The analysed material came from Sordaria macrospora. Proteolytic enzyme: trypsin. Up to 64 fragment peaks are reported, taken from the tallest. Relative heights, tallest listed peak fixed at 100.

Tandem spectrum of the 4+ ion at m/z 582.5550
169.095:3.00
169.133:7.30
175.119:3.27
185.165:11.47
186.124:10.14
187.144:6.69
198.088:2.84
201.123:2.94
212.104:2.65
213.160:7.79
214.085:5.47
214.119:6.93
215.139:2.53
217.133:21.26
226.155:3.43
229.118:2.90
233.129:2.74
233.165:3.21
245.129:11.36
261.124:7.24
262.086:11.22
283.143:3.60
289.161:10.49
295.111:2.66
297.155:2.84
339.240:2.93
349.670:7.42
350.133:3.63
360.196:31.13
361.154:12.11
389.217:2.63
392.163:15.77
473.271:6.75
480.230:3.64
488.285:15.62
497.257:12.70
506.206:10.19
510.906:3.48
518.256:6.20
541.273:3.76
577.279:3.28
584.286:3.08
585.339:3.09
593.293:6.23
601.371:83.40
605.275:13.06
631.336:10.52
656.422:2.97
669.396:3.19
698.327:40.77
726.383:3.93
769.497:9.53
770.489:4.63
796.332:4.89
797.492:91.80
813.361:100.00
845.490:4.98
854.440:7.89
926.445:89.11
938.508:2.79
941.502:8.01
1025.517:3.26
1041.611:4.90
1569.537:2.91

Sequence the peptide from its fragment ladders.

The precursor, m/z 582.5550 with charge state 4+, has neutral mass 2326.191 Da.

y series, C-terminal residue first, counted from water plus a proton (19.018):
y1 175.119: +156.101 = R
y 289.161: +114.042 = possibly N, or G + G
y 360.196: +71.035 = A
y 497.257: +137.061 = H
y 584.286: +87.029 = S
y 698.327: +114.041 = possibly N, or G + G
y 813.361: +115.034 = possibly D
y 926.445: +113.084 = L/I
y 1025.517: +99.072 = V
From the last y ion to the intact peptide (MH+): 1301.68 = an unassigned stretch

From a start of one proton (1.007), the b ions read from the N-terminal end:
b2 226.155: +225.148 = a gap (could be K + P, in either order)
b3 389.217: +163.062 = Y
b4 488.285: +99.068 = V
b5 601.371: +113.086 = L/I
b7 797.492: +196.121 = a gap (could be P + V, in either order)
b9 1041.611: +244.119 = a gap (could be F + P, or L/I + M, in either order)

Joining the ladders at b 1041.611 and y 1025.517: 261.08 = a gap (could be C(+57.02) + T, or M(+15.99) + N, in either order)

These singly charged ions give only part of the sequence: <gap 225.148>YVL<gap 196.121><gap 244.119><gap 261.08>VL<gap 115.034><gap 114.041>SHA<gap 114.042>R. Leu and Ile weigh the same, so both are written L.

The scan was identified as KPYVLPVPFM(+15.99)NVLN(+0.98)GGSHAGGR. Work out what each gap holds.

KP accounts for the 225.148 gap (calc. 225.148).
PV accounts for the 196.121 gap (calc. 196.121).
PF accounts for the 244.119 gap (calc. 244.121).
M(+15.99)N accounts for the 261.08 gap (calc. 261.078).
N(+0.98) accounts for the 115.034 gap (calc. 115.027).
GG accounts for the 114.041 gap (calc. 114.043).
GG accounts for the 114.042 gap (calc. 114.043).
Whole peptide: calculated 2326.189 Da, measured 2326.191.

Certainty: 0.99
Peak labels: 813.361 [y_9]; 797.492 [b_7]; 926.445 [y_10]; 601.371 [b_5]; 698.327 [y_8]; 360.196 [y_4]; 217.133 [internal-PF-28]; 392.163 [internal-PFM(+15.99)]; 488.285 [b_4]; 605.275 [internal-PFM(+15.99)NV]; 497.257 [y_5]; 361.154 [internal-M(+15.99)NV]; 185.165 [internal-VL-28]; 245.129 [internal-PF]; 262.086 [internal-M(+15.99)N]; 289.161 [y_3]; 506.206 [internal-PFM(+15.99)N]; 186.124 [internal-NV-28]; 769.497 [a_7]; 213.160 [internal-VL]; 349.670 [y_8(2+)]; 261.124 [internal-PY]; 214.119 [internal-NV]; 1041.611 [b_9]; 796.332 [y_9-17]; 480.230 [y_5-17]; 510.906 [y_15(3+)]; 226.155 [b_2]; 175.119 [y_1]; 1025.517 [y_11]; 669.396 [internal-PYVLPV]; 584.286 [y_6]; 201.123 [internal-LN(+0.98)-28]; 229.118 [internal-LN(+0.98)]; 233.129 [internal-PY-28]; 295.111 [internal-FM(+15.99)]; 389.217 [b_3]